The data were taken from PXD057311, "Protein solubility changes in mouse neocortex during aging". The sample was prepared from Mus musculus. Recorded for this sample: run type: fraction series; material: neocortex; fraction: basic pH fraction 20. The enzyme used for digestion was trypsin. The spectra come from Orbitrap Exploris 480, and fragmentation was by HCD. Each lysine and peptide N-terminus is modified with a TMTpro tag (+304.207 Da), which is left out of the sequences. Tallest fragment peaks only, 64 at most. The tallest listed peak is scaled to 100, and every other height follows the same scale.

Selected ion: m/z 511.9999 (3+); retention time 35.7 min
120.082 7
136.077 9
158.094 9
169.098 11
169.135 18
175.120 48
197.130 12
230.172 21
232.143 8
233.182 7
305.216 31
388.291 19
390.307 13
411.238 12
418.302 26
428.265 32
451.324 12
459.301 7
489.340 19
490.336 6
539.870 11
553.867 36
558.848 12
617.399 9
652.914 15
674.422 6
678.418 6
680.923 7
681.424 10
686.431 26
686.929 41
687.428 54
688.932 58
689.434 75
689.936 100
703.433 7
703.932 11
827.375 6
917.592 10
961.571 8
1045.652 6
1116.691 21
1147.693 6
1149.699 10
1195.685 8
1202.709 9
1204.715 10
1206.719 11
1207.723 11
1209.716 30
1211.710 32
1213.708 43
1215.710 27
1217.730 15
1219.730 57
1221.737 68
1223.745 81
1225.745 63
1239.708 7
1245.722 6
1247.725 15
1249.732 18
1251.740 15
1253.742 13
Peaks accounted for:
| m/z | ion |
|---|---|
| 175.120 | y1 +R |
| 232.143 | y2 +G |
| 428.265 | y4 +PV |
| 917.592 | y6 +GK |
| 459.301 | y6++ |
| 1045.652 | y7 +Q |
| 1116.691 | y8 +A |
| 558.848 | y8++ |
| 418.302 | b1 +L |
| 489.340 | b2 +A |
| 617.399 | b3 +Q |
| 674.422 | b4 +G |
| 553.867 | b5++ +K |
| 158.094 | y1-NH3 |
| 411.238 | y4-NH3 |
| 390.307 | a1 |
| 305.216 | whole tag |
Best match: LAQGKPVGR, 0.99
Molecular formula: C56[13C]14H122N16[15N]4O17
Precursor mass error: +8.5 ppm
Matched intensity: 22%
Bond coverage: 7 of 8
Protein: Protein FAM221A (Fam221a, Q8C790)
Residues: 176-184
Organism: Mus musculus
Order taken from the database: P6-V7